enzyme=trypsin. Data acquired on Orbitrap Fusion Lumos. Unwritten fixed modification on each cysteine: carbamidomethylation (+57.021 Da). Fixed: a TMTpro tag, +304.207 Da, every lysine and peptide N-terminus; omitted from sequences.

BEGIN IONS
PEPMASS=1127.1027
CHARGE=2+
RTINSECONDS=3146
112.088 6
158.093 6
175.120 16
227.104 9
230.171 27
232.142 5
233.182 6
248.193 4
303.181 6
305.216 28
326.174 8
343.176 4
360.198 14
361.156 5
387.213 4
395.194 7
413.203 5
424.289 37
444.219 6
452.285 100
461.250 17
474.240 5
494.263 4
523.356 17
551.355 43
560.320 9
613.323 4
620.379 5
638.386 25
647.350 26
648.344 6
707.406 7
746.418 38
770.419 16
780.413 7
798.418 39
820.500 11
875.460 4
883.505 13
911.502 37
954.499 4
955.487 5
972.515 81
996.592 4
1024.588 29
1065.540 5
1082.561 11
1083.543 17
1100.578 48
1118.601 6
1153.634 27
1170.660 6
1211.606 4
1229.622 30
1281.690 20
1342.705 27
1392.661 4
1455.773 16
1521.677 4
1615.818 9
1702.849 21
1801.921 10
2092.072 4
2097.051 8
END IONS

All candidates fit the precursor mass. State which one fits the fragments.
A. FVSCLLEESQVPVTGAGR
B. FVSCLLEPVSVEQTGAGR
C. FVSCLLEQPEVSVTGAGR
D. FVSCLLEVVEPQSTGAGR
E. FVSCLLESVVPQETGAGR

Answer: C, FVSCLLEQPEVSVTGAGR.

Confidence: confident
Explained peaks: {"175.120": "y1", "232.142": "y2", "303.181": "y3", "360.198": "y4", "461.250": "y5", "560.320": "y6", "647.350": "y7", "746.418": "y8", "875.460": "y9", "972.515": "y10", "1100.578": "y11", "1229.622": "y12", "1342.705": "y13", "1615.818": "y15", "1702.849": "y16", "1801.921": "y17", "452.285": "b1", "551.355": "b2", "638.386": "b3", "798.418": "b4", "911.502": "b5", "1024.588": "b6", "1153.634": "b7", "1281.690": "b8", "158.093": "y1-NH3", "343.176": "y4-NH3", "444.219": "y5-NH3", "954.499": "y10-H2O", "955.487": "y10-NH3", "1082.561": "y11-H2O", "1083.543": "y11-NH3", "1211.606": "y12-H2O", "620.379": "b3-H2O", "780.413": "b4-H2O", "424.289": "a1", "523.356": "a2", "770.419": "a4", "883.505": "a5", "996.592": "a6", "227.104": "internal PE", "326.174": "internal PEV", "361.156": "internal SCL", "413.203": "internal PEVS", "474.240": "internal SCLL", "613.323": "internal PEVSVT", "112.088": "imm R-NH3", "305.216": "intact tag"}